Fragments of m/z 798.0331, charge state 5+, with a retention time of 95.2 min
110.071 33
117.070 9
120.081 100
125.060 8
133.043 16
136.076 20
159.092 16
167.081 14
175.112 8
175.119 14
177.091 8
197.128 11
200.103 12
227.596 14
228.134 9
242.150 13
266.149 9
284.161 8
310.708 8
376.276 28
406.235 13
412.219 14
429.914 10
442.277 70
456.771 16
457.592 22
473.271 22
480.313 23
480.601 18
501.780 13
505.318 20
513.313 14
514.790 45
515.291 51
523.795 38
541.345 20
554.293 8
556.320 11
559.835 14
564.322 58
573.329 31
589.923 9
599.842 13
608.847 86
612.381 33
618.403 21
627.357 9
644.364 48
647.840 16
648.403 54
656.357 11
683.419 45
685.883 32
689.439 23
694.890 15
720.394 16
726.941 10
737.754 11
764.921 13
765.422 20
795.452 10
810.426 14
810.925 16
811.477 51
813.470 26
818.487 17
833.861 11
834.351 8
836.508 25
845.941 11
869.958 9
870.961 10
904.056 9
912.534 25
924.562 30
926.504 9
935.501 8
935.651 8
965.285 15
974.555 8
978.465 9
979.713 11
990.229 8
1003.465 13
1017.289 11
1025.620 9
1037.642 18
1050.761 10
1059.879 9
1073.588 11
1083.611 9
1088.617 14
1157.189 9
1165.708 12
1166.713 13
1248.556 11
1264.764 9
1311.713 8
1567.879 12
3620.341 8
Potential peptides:
- [TMT6plex]-LHPAPEATVAATC[Carbamidomethyl]AFPSVQAAVDSTVQILQAAVPVAR	0.99
Modified residues: a TMT 6/10/11-plex tag on the N-terminus and carbamidomethylation on C13; Theoretical neutral mass: 3985.1298 Da; Error: -0.2 ppm; Source protein: Probable D-lactate dehydrogenase, mitochondrial (Ldhd, Q7TNG8); Residues whose order the peaks leave open: L1-H2, P3-A4, P5-A7, C13-A14, F15-V22, D23-T25, P34-A36
Labelled peaks:
| m/z | ion |
|---|---|
| 110.071 | imm H |
| 120.081 | imm F |
| 133.043 | imm C(cam) |
| 175.119 | y(1) |
| 197.128 | internal VP |
| 200.103 | internal QA |
| 228.134 | internal VQ |
| 242.150 | internal QI |
| 266.149 | internal PAP |
| 284.161 | internal PSV |
| 412.219 | internal PSVQ |
| 442.277 | y(4) |
| 473.271 | b(7)²⁺ |
| 480.313 | b(2) |
| 514.790 | b(8)-H2O²⁺ |
| 515.291 | b(8)-H2O²⁺ 13C |
| 523.795 | b(8)²⁺ |
| 541.345 | y(5) |
| 554.293 | internal PSVQAA |
| 564.322 | b(9)-H2O²⁺ |
| 573.329 | b(9)²⁺ |
| 599.842 | b(10)-H2O²⁺ |
| 608.847 | b(10)²⁺ |
| 612.381 | y(6) |
| 644.364 | b(11)²⁺ |
| 648.403 | b(4) |
| 683.419 | y(7) |
| 685.883 | b(12)-H2O²⁺ |
| 694.890 | b(12)²⁺ |
| 810.426 | b(14)²⁺ |
| 810.925 | b(14)²⁺ 13C |
| 811.477 | y(8) |
| 924.562 | y(9) |
| 1037.642 | y(10) |
| 1165.708 | y(11) |
| 1166.713 | y(11) 13C |
| 1264.764 | y(12) |
| 1567.879 | y(15) |

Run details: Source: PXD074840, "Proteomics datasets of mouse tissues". Origin (species): Mus musculus. Sample details: strain: C57BL/6N; sex: male and female mixed in TMT set. Enzymatic digestion was performed using trypsin. Instrument: Orbitrap Exploris 240; fragmentation: HCD.